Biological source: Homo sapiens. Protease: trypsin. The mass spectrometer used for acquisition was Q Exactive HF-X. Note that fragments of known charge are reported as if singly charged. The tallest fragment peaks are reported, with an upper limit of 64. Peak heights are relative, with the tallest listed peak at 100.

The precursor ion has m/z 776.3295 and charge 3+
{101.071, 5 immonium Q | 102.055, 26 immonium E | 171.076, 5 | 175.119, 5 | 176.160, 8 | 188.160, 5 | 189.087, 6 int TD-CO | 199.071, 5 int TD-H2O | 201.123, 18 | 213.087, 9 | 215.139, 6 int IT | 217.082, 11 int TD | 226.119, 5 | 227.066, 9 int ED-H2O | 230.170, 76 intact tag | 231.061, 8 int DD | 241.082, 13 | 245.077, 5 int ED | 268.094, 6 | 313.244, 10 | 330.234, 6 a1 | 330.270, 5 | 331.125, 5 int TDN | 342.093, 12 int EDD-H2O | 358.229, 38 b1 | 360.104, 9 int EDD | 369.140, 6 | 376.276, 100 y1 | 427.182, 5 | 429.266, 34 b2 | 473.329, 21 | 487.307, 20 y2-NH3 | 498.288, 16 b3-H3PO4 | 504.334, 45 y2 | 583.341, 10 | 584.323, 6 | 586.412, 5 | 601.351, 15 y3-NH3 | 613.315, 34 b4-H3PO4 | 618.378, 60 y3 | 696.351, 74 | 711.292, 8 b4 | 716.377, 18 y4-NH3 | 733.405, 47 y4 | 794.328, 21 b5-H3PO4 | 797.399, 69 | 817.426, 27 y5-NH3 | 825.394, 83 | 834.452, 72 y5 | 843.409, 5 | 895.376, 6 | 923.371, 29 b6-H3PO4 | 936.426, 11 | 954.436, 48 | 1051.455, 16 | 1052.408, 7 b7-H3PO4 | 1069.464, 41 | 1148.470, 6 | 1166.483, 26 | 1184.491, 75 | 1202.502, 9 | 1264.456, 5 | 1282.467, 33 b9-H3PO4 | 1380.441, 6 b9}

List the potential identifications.
[+229.1629]-QAS[+79.9663]DT[+79.9663]EEDDITDNQK[+229.1629]
Estimated confidence: almost certain

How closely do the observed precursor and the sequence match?
The expected m/z is 776.3292, making the error +0.4 ppm.

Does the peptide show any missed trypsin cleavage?
None.

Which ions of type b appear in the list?
b1, b2, b4 and b9.